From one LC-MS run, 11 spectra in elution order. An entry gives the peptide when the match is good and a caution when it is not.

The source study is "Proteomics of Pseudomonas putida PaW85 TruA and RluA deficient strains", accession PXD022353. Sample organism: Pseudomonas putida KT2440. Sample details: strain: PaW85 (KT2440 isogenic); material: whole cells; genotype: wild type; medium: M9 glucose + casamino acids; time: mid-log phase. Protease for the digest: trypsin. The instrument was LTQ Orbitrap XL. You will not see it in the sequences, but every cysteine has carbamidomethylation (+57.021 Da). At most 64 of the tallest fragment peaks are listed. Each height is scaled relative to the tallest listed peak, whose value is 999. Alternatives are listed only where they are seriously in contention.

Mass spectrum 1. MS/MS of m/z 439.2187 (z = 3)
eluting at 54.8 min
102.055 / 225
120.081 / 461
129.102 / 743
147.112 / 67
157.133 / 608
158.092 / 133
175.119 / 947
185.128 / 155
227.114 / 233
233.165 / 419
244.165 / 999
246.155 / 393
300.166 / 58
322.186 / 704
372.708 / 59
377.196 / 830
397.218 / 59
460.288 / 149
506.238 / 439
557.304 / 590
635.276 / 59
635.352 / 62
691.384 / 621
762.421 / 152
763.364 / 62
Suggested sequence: NKGPLGNEEMAR
Chance of being right: 0.98
Next best: n/a
Monoisotopic mass: 1314.6350 Da | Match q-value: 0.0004 | From protein: Bifunctional chorismate mutase/prephenate dehydratase (pheA, Q88M06) | Location: 70-81 | Observed mass: 1314.634 Da | Order not fixed by the main ion series: N1-G3, L5-N7
Fragment assignments: 175.119 -> y1, 246.155 -> y2, 377.196 -> y3, 506.238 -> y4, 635.276 -> y5, 300.166 -> b3, 397.218 -> b4, 158.092 -> y1-17, 102.055 -> E immonium

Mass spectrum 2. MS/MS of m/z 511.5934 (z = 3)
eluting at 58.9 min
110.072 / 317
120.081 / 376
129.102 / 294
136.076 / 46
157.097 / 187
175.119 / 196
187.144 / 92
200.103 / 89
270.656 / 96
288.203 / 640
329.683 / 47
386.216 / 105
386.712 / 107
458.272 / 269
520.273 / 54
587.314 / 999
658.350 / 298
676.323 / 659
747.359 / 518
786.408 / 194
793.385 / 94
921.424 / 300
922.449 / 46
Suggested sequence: RSTIEAQAGSEDLR
Chance of being right: 0.50
Next best: RSTLEAQAGSEDLR, probability 0.50
Observed mass: 1531.758 Da
Fragment assignments (first sequence): 175.119 -> y1, 288.203 -> y2, 676.323 -> y6, 747.359 -> y7, 458.272 -> b4, 587.314 -> b5, 658.350 -> b6, 329.683 -> b6^2, 786.408 -> b7, 200.103 -> internal-AQ

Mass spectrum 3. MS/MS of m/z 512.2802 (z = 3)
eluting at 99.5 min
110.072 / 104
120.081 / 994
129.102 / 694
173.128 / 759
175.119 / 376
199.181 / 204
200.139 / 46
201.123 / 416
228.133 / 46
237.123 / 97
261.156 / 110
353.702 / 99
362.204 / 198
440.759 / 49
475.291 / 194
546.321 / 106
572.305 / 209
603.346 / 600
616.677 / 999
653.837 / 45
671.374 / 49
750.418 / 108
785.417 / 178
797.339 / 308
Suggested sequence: VAKGTDVNFGALTNK
Chance of being right: 0.99
Next best: n/a
Monoisotopic mass: 1533.8151 Da | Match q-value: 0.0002 | From protein: Probable malate:quinone oxidoreductase 1 (mqo1, Q88PU7) | Location: 175-189 | Observed mass: 1533.819 Da | Order not fixed by the main ion series: V1-D6, N14-K15
Fragment assignments: 261.156 -> y2, 362.204 -> y3, 475.291 -> y4, 546.321 -> y5, 603.346 -> y6, 750.418 -> y7, 572.305 -> b6, 671.374 -> b7, 785.417 -> b8, 129.102 -> y1-18, 120.081 -> F immonium

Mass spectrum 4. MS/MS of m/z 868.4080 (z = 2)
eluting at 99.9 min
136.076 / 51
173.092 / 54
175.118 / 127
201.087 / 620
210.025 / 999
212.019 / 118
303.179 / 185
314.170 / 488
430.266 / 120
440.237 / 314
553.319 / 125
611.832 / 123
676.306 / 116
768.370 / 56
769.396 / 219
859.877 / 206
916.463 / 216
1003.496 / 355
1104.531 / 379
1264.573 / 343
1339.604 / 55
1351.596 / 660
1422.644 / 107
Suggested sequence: AELASCTSFSELHQR
Chance of being right: 0.99
Next best: n/a
Monoisotopic mass: 1734.7995 Da | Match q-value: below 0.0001 | From protein: Glucans biosynthesis glucosyltransferase H (opgH, Q88D04) | Location: 26-40 | Observed mass: 1734.801 Da | Order not fixed by the main ion series: A1-E2, S10-E11
Fragment assignments: 175.118 -> y1, 303.179 -> y2, 440.237 -> y3, 553.319 -> y4, 769.396 -> y6, 916.463 -> y7, 1003.496 -> y8, 1104.531 -> y9, 1264.573 -> y10, 1351.596 -> y11, 676.306 -> y11^2, 1422.644 -> y12, 768.370 -> y13^2, 201.087 -> b2, 314.170 -> b3, 173.092 -> a2

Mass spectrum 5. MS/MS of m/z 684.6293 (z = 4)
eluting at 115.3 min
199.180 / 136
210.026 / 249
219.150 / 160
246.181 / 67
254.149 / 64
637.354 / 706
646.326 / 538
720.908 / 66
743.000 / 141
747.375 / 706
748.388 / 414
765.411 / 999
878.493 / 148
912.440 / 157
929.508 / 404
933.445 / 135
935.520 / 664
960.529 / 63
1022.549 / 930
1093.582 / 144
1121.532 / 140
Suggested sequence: KFLEENAKKPGVVTTASGLQYEVVK
Chance of being right: 0.90
Next best: n/a
Monoisotopic mass: 2734.4905 Da | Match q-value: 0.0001 | From protein: Peptidyl-prolyl cis-trans isomerase (fklB-II, Q88M60) | Location: 109-133 | Observed mass: 2734.488 Da | Order not fixed by the main ion series: K1-K8, K9-V13, Y21-V23, V24-K25
Fragment assignments: 246.181 -> y2, 637.354 -> y5, 765.411 -> y6, 878.493 -> y7, 935.520 -> y8, 1022.549 -> y9, 1093.582 -> y10, 960.529 -> b8, 720.908 -> b13^2, 929.508 -> b18^2, 748.388 -> y6-17, 254.149 -> internal-PGV

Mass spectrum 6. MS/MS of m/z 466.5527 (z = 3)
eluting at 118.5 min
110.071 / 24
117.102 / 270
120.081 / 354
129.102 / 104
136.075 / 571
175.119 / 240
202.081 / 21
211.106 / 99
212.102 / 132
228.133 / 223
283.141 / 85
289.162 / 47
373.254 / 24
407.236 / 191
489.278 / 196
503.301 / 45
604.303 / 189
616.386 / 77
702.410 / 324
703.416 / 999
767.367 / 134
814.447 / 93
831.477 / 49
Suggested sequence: SNPNAFYDSLNR
Chance of being right: 0.99
Next best: n/a
Monoisotopic mass: 1396.6371 Da | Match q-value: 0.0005 | From protein: Toluene tolerance protein (ttg2D, Q88P91) | Location: 50-61 | Observed mass: 1396.636 Da | Order not fixed by the main ion series: S1-N2, P3-F6, S9-L10
Fragment assignments: 175.119 -> y1, 289.162 -> y2, 489.278 -> y4, 604.303 -> y5, 767.367 -> y6, 202.081 -> b2, 283.141 -> internal-PNA, 120.081 -> F immonium, 136.075 -> Y immonium

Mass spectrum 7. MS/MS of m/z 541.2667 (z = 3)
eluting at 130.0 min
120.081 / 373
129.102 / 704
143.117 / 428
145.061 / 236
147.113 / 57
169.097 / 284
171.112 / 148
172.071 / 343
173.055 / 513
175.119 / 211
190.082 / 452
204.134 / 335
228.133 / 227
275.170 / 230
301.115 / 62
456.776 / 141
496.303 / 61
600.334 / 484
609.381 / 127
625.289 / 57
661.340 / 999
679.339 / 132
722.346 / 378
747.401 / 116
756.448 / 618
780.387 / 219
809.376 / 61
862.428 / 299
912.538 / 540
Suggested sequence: DGQPAYKDFPDLAGK
Chance of being right: 0.99
Next best: n/a
Monoisotopic mass: 1620.7784 Da | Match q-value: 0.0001 | From protein: Glutamate / aspartate ABC transporter-periplasmic binding protein (gltI, Q88NY2) | Location: 140-154 | Observed mass: 1620.778 Da | Order not fixed by the main ion series: D1-G2, P4-K7, P10-L12
Fragment assignments: 147.113 -> y1, 204.134 -> y2, 275.170 -> y3, 600.334 -> y6, 747.401 -> y7, 862.428 -> y8, 661.340 -> y12^2, 173.055 -> b2, 301.115 -> b3, 129.102 -> y1-18, 145.061 -> a2, 169.097 -> internal-PA, 722.346 -> internal-PAYKDF, 120.081 -> F immonium

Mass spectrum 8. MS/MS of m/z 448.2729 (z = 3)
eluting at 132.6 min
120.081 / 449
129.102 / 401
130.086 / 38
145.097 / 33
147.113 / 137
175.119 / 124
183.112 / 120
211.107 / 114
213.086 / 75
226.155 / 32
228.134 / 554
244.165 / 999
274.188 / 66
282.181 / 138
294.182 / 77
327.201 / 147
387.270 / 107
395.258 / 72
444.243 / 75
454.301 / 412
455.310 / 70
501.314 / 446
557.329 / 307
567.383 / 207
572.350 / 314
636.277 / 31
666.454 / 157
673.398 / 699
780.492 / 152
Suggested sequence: SKDLLITANLVR
Chance of being right: 0.50
Next best: SKDLLITANIVR, probability 0.50
Observed mass: 1341.797 Da
Fragment assignments (first sequence): 175.119 -> y1, 274.188 -> y2, 387.270 -> y3, 501.314 -> y4, 572.350 -> y5, 673.398 -> y6, 444.243 -> b4, 557.329 -> b5, 327.201 -> internal-NLV

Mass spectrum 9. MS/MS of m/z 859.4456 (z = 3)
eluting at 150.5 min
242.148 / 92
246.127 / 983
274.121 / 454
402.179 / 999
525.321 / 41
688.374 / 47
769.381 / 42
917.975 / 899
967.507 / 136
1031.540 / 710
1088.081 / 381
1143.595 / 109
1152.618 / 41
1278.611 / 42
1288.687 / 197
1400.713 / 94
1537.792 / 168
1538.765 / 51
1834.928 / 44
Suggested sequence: CLQLGAVPTVHAENGELVYHLQK
Chance of being right: 0.90
Next best: n/a
Monoisotopic mass: 2575.3217 Da | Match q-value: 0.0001 | Observed mass: 2575.315 Da | Order not fixed by the main ion series: C1-L2, G5-A6, P8-V10, A12-V18, H20-K23
Fragment assignments: 525.321 -> y4, 688.374 -> y5, 1400.713 -> y12, 1537.792 -> y13, 769.381 -> y13^2, 1834.928 -> y16, 917.975 -> y16^2, 967.507 -> y17^2, 1031.540 -> y19^2, 1088.081 -> y20^2, 274.121 -> b2, 402.179 -> b3, 1143.595 -> y21-17^2, 246.127 -> a2, 242.148 -> internal-LQ

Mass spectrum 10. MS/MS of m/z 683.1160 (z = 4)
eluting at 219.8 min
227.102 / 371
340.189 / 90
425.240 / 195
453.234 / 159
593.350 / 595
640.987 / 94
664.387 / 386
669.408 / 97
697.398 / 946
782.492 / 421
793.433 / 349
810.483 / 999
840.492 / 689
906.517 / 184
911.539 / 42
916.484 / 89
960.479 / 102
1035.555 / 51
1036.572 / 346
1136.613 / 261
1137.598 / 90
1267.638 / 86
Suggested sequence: LRDALGALPELQNAMTELEAPHLAR
Chance of being right: 0.90
Next best: n/a
Monoisotopic mass: 2728.4330 Da | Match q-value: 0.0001 | From protein: DNA mismatch repair protein MutS (mutS, Q88ME7) | Location: 367-391 | Observed mass: 2728.435 Da | Order not fixed by the main ion series: L1-A4, L5-A7, P9-E10, L11-A14, P21-R25
Fragment assignments: 593.350 -> y5, 664.387 -> y6, 793.433 -> y7, 906.517 -> y8, 1035.555 -> y9, 1136.613 -> y10, 1267.638 -> y11, 960.479 -> y17^2, 1137.598 -> y21^2, 697.398 -> b7, 810.483 -> b8, 1036.572 -> b10, 227.102 -> internal-PE, 340.189 -> internal-LPE

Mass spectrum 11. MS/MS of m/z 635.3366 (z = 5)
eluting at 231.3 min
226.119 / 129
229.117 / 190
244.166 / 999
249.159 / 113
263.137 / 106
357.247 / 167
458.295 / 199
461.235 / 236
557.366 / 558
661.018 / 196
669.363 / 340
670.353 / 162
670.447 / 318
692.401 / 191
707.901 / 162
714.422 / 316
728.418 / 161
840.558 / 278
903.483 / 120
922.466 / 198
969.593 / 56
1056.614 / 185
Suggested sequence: AKFMGPEGVGNDSISQIAKDASEGLLVTLPK
Chance of being right: 0.90
Next best: n/a
Monoisotopic mass: 3171.6486 Da | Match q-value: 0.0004 | Observed mass: 3171.647 Da | Order not fixed by the main ion series: A1-A21, G24-L25, P30-K31
Fragment assignments: 244.166 -> y2, 357.247 -> y3, 458.295 -> y4, 557.366 -> y5, 670.447 -> y6, 840.558 -> y8, 969.593 -> y9, 1056.614 -> y10